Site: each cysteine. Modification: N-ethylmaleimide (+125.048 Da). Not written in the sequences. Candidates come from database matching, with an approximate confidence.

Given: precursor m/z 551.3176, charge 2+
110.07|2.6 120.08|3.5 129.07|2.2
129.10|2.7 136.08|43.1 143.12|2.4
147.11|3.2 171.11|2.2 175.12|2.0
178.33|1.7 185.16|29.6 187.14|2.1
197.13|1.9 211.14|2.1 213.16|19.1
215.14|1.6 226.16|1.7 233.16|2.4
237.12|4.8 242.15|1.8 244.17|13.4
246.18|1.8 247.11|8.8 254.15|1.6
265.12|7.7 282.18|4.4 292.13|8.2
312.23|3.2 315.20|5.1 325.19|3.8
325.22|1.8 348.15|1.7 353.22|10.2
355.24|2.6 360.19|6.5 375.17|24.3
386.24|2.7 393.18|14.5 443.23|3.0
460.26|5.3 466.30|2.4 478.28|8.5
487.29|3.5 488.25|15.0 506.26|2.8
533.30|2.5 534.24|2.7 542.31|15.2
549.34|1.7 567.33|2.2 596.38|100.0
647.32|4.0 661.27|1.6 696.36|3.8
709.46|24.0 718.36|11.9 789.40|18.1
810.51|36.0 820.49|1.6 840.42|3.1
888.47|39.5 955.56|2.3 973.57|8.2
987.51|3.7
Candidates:
1. GAYTIPLAAPK, probability 0.99
Modified residues: none
Calculated monoisotopic mass: 1100.6230 Da
Intensity explained: 65%
Backbone bonds with an ion: 8 of 10
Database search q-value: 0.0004
Ion assignments:
110.07|2.6 [?] 120.08|3.5 [?] 129.07|2.2 [b2+]
129.10|2.7 [y1-H2O+] 136.08|43.1 [immonium Y] 143.12|2.4 [?]
147.11|3.2 [y1+] 171.11|2.2 [?] 175.12|2.0 [?]
178.33|1.7 [?] 185.16|29.6 [?] 187.14|2.1 [internal TI-CO]
197.13|1.9 [internal TI-H2O] 211.14|2.1 [internal IP] 213.16|19.1 [?]
215.14|1.6 [internal TI] 226.16|1.7 [y2-H2O+] 233.16|2.4 [?]
237.12|4.8 [internal YT-CO] 242.15|1.8 [?] 244.17|13.4 [y2+]
246.18|1.8 [?] 247.11|8.8 [internal YT-H2O] 254.15|1.6 [?]
265.12|7.7 [internal YT] 282.18|4.4 [internal PLA] 292.13|8.2 [b3+]
312.23|3.2 [?] 315.20|5.1 [y3+] 325.19|3.8 [?]
325.22|1.8 [?] 348.15|1.7 [?] 353.22|10.2 [internal PLAA]
355.24|2.6 [y7++] 360.19|6.5 [?] 375.17|24.3 [b4-H2O+]
386.24|2.7 [y4+] 393.18|14.5 [b4+] 443.23|3.0 [?]
460.26|5.3 [?] 466.30|2.4 [?] 478.28|8.5 [?]
487.29|3.5 [y9++] 488.25|15.0 [b5-H2O+] 506.26|2.8 [b5+]
533.30|2.5 [?] 534.24|2.7 [?] 542.31|15.2 [p-H2O++]
549.34|1.7 [?] 567.33|2.2 [?] 596.38|100.0 [y6+]
647.32|4.0 [?] 661.27|1.6 [?] 696.36|3.8 [?]
709.46|24.0 [y7+] 718.36|11.9 [?] 789.40|18.1 [?]
810.51|36.0 [y8+] 820.49|1.6 [?] 840.42|3.1 [?]
888.47|39.5 [?] 955.56|2.3 [y9-H2O+] 973.57|8.2 [y9+]
987.51|3.7 [?]
Likely co-fragmented peptide: LVVAAIEEEK (2+, m/z 550.81): 213.16 = b2+, 312.23 = b3+, 534.24 = y4+, 647.32 = y5+, 718.36 = y6+, 789.40 = y7+, 888.47 = y8+

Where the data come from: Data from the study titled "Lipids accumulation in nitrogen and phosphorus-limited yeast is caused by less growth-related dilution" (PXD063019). Species listed for the study: Yarrowia lipolytica and Rhodotorula toruloides. Conditions of this sample: strain: IFO0880; material: cells; method: label-free data-dependent acquisition, Orbitrap Fusion Lumos. Proteolysis was carried out with trypsin. Fragmentation by HCD.